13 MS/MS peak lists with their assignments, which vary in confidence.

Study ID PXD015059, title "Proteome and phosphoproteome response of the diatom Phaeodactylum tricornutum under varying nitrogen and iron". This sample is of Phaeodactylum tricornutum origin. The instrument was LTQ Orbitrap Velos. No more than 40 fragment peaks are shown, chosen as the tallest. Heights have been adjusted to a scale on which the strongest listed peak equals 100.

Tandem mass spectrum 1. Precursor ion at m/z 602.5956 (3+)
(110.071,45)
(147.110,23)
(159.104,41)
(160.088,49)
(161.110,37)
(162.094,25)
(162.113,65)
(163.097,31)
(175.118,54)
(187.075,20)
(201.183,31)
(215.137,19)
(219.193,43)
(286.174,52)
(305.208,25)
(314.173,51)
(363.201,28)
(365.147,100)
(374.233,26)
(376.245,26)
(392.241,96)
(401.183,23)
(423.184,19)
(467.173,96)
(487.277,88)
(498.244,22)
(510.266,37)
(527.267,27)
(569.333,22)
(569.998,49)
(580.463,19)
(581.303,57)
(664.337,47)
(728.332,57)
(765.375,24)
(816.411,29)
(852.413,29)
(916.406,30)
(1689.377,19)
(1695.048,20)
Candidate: [iTRAQ8plex]-SPS[Phospho]SM[Oxidation]STM[Oxidation]AFTSR
Confidence: 40%
Competing matches: [iTRAQ8plex]-SPSS[Phospho]M[Oxidation]STM[Oxidation]AFTSR (confidence 40%); [iTRAQ8plex]-SP[Oxidation]S[Phospho]SMSTM[Oxidation]AFTSR (confidence 5%); [iTRAQ8plex]-S[Phospho]PSSM[Oxidation]STM[Oxidation]AFTSR (confidence 5%)
The doubt is over which residue is modified.
Explained peaks (first sequence): 392.241 (b1+); 728.332 (y6+); 581.303 (y5+); 175.118 (y1+); 664.337 (y6-CH4SO+); 510.266 (y4+); 916.406 (y8+); 852.413 (y8-CH4SO+); 363.201 (y3+); 305.208 (cleaved tag); 765.375 (y7-CH4SO+)

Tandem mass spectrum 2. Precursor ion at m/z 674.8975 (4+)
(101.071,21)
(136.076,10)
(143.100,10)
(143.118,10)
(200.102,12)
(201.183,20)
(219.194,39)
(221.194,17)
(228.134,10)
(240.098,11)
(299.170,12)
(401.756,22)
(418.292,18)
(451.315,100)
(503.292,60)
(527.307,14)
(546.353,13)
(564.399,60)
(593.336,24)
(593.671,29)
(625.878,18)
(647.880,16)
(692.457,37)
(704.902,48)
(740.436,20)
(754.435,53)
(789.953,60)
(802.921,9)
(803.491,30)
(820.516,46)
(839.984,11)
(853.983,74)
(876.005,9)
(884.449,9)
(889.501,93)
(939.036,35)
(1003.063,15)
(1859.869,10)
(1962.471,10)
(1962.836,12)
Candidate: [iTRAQ8plex]-LQNSDK[iTRAQ8plex]NVAQAVQQLK[iTRAQ8plex]
Confidence: 99%
Explained intensity: 67%
Order taken from the database: N3-K6
Explained peaks: 451.315 (y1+); 889.501 (b11++); 853.983 (b10++); 789.953 (b9++); 564.399 (y2+); 754.435 (b8++); 704.902 (b7++); 820.516 (y4+); 692.457 (y3+); 939.036 (b12++); 803.491 (y4-NH3+); 101.071 (Imm-Q); 418.292 (b1+); 647.880 (b6++); 1003.063 (b13++); 546.353 (b2+); 299.170 (internal VAQ); 200.102 (internal AQ); 228.134 (internal VQ)

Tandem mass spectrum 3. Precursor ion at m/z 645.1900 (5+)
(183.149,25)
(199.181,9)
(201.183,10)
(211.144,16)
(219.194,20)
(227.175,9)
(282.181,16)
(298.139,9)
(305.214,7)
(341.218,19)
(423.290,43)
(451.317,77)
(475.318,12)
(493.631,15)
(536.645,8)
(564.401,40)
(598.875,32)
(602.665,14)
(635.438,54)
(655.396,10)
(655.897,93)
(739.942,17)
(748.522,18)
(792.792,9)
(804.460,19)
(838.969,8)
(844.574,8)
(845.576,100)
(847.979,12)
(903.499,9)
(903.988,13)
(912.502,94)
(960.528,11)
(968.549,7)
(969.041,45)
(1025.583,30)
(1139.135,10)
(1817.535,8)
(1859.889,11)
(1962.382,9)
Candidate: [iTRAQ8plex]-AVSTTK[iTRAQ8plex]NPAESEIIINVPLAIK[iTRAQ8plex] with an M+1 precursor
Confidence: 95%
Explained intensity: 86%
Order taken from the database: A1-V2, S3-K6, P8-A9, I15-V17
Explained peaks: 845.576 (y5+); 912.502 (b12++); 655.897 (b7++); 451.317 (y1+); 635.438 (y3+); 969.041 (b13++); 423.290 (y5++); 564.401 (y2+); 598.875 (b6++); 1025.583 (b14++); 183.149 (internal PL-CO); 804.460 (b10++); 341.218 (internal IIN); 748.522 (y4+); 739.942 (b9++); 282.181 (internal PLA); 211.144 (internal PL); 903.988 (b12-NH3++); 847.979 (b11++); 475.318 (b2+); 960.528 (b13-NH3++); 298.139 (internal PAE); 199.181 (internal II-CO); 903.499 (b12-H2O++); 227.175 (internal II); 838.969 (b11-H2O++); 305.214 (cleaved tag)

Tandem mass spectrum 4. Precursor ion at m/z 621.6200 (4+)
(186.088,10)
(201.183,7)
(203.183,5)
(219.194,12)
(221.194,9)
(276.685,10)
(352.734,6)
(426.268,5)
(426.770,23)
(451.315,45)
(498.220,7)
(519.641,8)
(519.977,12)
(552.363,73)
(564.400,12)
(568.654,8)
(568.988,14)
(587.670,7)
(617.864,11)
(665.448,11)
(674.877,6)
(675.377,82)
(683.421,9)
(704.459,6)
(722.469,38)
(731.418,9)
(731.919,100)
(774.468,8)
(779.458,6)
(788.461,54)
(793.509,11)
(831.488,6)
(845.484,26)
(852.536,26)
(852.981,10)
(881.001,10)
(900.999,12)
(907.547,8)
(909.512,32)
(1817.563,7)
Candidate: [iTRAQ8plex]-K[iTRAQ8plex]DPGLDDLLNAGLTK[iTRAQ8plex] with an M+1 precursor
Confidence: 99%
Explained intensity: 80%
Order taken from the database: K1-D2, P3-D6
Explained peaks: 731.919 (b8++); 675.377 (b7++); 552.363 (y2+); 788.461 (b9++); 451.315 (y1+); 722.469 (y4+); 909.512 (b12++); 852.536 (b2+); 845.484 (b10++); 426.770 (b2++); 900.999 (b12-NH3++); 665.448 (y3+); 617.864 (b6++); 793.509 (y5+); 881.001 (b11++); 186.088 (internal NA); 276.685 (y2++); 907.547 (y6+); 498.220 (internal PGLDD); 779.458 (b9-H2O++); 352.734 (y4-H2O++); 704.459 (y4-H2O+)

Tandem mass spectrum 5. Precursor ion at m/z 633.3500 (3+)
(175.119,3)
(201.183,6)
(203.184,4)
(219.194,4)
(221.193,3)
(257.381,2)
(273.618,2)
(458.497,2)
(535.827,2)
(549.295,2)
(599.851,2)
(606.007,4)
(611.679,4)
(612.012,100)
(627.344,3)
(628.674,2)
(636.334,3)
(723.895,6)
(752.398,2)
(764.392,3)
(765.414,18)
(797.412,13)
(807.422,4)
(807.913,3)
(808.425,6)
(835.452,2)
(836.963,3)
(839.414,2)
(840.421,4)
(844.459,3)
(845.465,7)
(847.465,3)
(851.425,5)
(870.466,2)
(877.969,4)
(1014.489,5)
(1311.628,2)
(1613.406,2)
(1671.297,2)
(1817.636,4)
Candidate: unassigned

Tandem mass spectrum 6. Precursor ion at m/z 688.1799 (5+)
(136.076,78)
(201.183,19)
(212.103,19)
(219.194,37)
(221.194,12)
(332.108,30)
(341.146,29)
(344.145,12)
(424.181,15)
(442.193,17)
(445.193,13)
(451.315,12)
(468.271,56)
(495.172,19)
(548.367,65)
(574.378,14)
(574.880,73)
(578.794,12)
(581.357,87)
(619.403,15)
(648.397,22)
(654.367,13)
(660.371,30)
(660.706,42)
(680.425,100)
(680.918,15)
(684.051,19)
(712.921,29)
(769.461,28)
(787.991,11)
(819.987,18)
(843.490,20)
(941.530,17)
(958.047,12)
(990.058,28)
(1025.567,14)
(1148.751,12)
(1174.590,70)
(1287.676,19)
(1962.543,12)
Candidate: [iTRAQ8plex]-YIVYTDDLVAPNETIEM[Oxidation]PK[iTRAQ8plex]APK[iTRAQ8plex] with an M+1 precursor
Confidence: 99%
Explained intensity: 89%
Order taken from the database: T5-D7, N12-E13, P18-K19
Explained peaks: 680.425 (b3+); 581.357 (b2+); 136.076 (Imm-Y); 574.880 (y5++); 1174.590 (b7+); 548.367 (y2+); 468.271 (b1+); 660.706 (y12+++ 13C); 332.108 (internal TDD); 660.371 (y12+++); 341.146 (internal PNE); 712.921 (y7++); 990.058 (y12++); 769.461 (y8++); 648.397 (y6++); 843.490 (b4+); 212.103 (internal PN); 684.051 (y13+++); 495.172 (internal YTDD); 1287.676 (b8+); 819.987 (y9++); 442.193 (internal PNET); 941.530 (y11++); 680.918 (y7-CH4SO++); 619.403 (y3+); 1025.567 (y13++); 445.193 (internal TDDL); 958.047 (y12-CH4SO++); 344.145 (internal DDL); 1148.751 (y5+); 451.315 (y1+); 787.991 (y9-CH4SO++)

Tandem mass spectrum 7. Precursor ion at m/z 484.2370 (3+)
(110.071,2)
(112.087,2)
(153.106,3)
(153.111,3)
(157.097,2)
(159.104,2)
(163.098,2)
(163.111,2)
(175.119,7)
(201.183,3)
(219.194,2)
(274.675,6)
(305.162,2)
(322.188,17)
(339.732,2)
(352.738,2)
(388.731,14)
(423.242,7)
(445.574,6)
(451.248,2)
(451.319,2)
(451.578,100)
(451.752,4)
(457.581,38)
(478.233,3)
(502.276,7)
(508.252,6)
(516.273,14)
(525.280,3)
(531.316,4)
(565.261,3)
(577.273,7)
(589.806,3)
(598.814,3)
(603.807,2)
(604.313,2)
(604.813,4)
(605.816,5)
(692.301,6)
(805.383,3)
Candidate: [iTRAQ8plex]-SRLDS[Phospho]GEFR
Confidence: 99%
Explained intensity: 67%
Order taken from the database: S1-R2, L3-D4, G6-E7
Explained peaks: 451.578 (precursor-H3PO4+++); 322.188 (y2+); 516.273 (b7-H3PO4++); 388.731 (b4++); 175.119 (y1+); 423.242 (b5-H3PO4++); 577.273 (y5-H3PO4+); 274.675 (b2++); 692.301 (y6-H3PO4+); 508.252 (y4+); 531.316 (b2-NH3+); 451.752 (b6-H3PO4++); 589.806 (b8-H3PO4++); 805.383 (y7-H3PO4+); 565.261 (b7++); 478.233 (precursor-H2O+++); 305.162 (y2-NH3+); 112.087 (Imm-R-NH3)

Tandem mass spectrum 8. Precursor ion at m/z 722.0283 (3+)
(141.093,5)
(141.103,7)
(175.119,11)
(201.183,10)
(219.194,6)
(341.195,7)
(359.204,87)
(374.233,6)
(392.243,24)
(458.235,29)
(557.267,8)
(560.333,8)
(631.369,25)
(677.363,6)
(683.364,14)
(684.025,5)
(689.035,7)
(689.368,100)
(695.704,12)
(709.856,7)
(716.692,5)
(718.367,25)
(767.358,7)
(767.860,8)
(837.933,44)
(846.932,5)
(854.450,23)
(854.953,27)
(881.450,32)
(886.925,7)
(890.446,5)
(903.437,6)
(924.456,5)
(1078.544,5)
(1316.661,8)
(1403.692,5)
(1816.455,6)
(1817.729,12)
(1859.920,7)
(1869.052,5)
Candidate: no reliable match

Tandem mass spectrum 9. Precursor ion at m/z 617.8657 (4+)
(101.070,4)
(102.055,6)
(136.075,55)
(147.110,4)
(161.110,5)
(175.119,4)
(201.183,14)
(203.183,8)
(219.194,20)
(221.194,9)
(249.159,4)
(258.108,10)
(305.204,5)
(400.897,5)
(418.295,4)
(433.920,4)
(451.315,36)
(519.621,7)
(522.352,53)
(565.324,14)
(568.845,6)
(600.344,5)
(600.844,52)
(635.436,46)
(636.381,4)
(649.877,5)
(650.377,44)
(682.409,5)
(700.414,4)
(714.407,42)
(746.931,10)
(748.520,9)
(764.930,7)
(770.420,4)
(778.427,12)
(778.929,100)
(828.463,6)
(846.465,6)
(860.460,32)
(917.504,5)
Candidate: [iTRAQ8plex]-K[iTRAQ8plex]M[Oxidation]SSAAVQEYILAK[iTRAQ8plex] with an M+1 precursor
Confidence: 99%
Explained intensity: 75%
Order taken from the database: K1-A5
Explained peaks: 778.929 (b9++); 136.075 (Imm-Y); 522.352 (y2+); 600.844 (b6++); 635.436 (y3+); 650.377 (b7++); 714.407 (b8++); 451.315 (y1+); 860.460 (b10++); 565.324 (b5++); 258.108 (internal QE); 748.520 (y4+); 102.055 (Imm-E); 101.070 (Imm-Q); 770.420 (b9-NH3++)

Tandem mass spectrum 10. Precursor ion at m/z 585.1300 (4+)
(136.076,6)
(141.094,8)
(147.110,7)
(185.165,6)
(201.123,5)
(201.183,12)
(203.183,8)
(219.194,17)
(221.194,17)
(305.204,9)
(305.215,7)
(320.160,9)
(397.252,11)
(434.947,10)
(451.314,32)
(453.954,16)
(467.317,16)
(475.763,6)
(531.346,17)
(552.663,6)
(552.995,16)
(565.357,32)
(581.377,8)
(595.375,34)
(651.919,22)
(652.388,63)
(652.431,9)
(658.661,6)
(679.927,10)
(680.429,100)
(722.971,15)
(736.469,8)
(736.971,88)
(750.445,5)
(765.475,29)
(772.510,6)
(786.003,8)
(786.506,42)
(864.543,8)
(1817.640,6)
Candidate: [iTRAQ8plex]-PVK[iTRAQ8plex]QQIGIVISNK[iTRAQ8plex] with an M+1 precursor
Confidence: 99%
Explained intensity: 68%
Order taken from the database: P1-K3
Explained peaks: 680.429 (b7++); 736.971 (b8++); 652.388 (y3+); 786.506 (b9++); 595.375 (b5++); 565.357 (y2+); 451.314 (y1+); 765.475 (y4+); 651.919 (b6++); 531.346 (b4++); 467.317 (b3++); 652.431 (b6++ 13C); 864.543 (y5+); 305.215 (cleaved tag); 201.123 (internal IS)

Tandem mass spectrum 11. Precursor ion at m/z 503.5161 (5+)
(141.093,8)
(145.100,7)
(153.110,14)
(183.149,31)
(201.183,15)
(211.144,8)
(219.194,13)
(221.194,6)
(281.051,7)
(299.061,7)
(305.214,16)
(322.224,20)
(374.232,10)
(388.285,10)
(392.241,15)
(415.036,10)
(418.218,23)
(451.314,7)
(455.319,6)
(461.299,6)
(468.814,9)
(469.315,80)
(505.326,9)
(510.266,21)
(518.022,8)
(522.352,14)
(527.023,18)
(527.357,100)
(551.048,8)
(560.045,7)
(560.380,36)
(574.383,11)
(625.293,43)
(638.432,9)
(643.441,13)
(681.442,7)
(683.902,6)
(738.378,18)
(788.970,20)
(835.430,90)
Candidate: [iTRAQ8plex]-SLK[iTRAQ8plex]PLK[iTRAQ8plex]VPIDSTFR
Confidence: 99%
Explained intensity: 71%
Order taken from the database: P4-L5, S11-R14
Explained peaks: 527.357 (b6+++); 835.430 (y7+); 469.315 (b3++); 625.293 (y5+); 560.380 (b7+++); 183.149 (internal PL-CO); 418.218 (y7++); 510.266 (y4+); 788.970 (y11++); 738.378 (y6+); 305.214 (cleaved tag); 392.241 (b1+); 643.441 (internal LK[iTRAQ8plex]P); 574.383 (b5++); 505.326 (b2+); 211.144 (internal PL); 683.902 (y9++)

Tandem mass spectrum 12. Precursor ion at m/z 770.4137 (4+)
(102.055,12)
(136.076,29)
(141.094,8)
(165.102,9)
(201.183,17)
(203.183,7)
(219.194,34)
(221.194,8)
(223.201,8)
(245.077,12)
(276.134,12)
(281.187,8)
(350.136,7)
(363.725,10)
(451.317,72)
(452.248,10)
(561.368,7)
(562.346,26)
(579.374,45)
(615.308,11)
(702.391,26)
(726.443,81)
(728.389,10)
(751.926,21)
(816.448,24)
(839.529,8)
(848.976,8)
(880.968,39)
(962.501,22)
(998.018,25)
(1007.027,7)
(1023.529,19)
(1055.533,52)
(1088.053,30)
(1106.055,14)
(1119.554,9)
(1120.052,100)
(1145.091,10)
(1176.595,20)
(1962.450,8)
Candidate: [iTRAQ8plex]-M[Oxidation]YIQDK[iTRAQ8plex]VEEYADEIFQK[iTRAQ8plex] with an M+1 precursor
Confidence: 99%
Explained intensity: 77%
Order taken from the database: Q4-K6
Explained peaks: 1120.052 (b13++); 726.443 (y3+); 451.317 (y1+); 1055.533 (b12++); 579.374 (y2+); 880.968 (b9++); 136.076 (Imm-Y); 562.346 (y2-NH3+); 702.391 (b6++); 998.018 (b11++); 816.448 (b8++); 962.501 (b10++); 751.926 (b7++); 1176.595 (b14++); 276.134 (internal FQ); 245.077 (internal DE); 102.055 (Imm-E); 615.308 (b2+); 452.248 (b1+); 728.389 (b3+); 363.725 (y3++); 839.529 (y4+); 561.368 (y2-H2O+); 350.136 (internal YAD)

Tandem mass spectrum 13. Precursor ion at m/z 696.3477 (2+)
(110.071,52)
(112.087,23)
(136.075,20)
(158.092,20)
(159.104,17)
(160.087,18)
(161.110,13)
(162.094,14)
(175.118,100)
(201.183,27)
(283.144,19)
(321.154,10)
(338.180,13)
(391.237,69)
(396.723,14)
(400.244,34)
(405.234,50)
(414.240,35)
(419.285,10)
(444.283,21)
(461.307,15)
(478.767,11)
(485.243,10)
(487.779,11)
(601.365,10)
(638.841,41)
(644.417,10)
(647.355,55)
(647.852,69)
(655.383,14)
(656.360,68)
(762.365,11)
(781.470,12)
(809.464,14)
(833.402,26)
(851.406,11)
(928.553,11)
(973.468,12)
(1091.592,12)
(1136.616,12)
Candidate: [iTRAQ8plex]-RAS[Phospho]AHFYR
Confidence: 99%
Explained intensity: 50%
Order taken from the database: A2-H5
Explained peaks: 175.118 (y1+); 647.852 (precursor-H3PO4++ 13C); 647.355 (precursor-H3PO4++); 110.071 (Imm-H); 405.234 (b5-H3PO4++); 833.402 (y7-H3PO4+); 112.087 (Imm-R-NH3); 136.075 (Imm-Y); 158.092 (y1-NH3+); 461.307 (b1+); 809.464 (b5-H3PO4+); 338.180 (y2+); 478.767 (b6-H3PO4++); 762.365 (y6-H3PO4+); 321.154 (y2-NH3+); 485.243 (y3+); 601.365 (b3-H3PO4+)